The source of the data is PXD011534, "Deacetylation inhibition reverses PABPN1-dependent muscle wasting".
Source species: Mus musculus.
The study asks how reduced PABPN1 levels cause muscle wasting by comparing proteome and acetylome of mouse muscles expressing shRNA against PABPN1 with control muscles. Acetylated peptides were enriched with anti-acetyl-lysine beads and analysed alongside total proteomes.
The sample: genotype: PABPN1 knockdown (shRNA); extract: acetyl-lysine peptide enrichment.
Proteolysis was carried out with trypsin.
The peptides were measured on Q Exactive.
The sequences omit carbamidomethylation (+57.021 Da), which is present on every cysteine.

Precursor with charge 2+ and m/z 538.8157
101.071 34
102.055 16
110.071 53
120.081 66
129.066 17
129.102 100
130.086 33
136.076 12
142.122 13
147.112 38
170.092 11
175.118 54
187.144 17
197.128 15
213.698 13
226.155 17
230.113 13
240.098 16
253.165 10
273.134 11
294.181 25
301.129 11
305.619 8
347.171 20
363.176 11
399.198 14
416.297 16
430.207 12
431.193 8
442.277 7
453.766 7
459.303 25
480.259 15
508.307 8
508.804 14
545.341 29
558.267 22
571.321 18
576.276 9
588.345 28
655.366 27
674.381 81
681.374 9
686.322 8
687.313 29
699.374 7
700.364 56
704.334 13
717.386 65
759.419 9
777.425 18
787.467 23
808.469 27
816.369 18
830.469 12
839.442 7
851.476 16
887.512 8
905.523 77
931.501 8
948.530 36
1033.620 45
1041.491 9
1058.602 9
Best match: KPTVK[Carbamyl]WFK
Confidence: possible
Other contenders: K[Carbamyl]PTVKWFK (possible)
Species: Mus musculus | Neutral mass: 1075.617 Da
Interpreted peaks for the first candidate: 120.081 Imm-F, 129.102 y1-H2O, 130.086 y1-NH3, 147.112 y1, 226.155 b2, 294.181 y2, 480.259 y3, 851.476 y6, 931.501 y7-NH3, 948.530 y7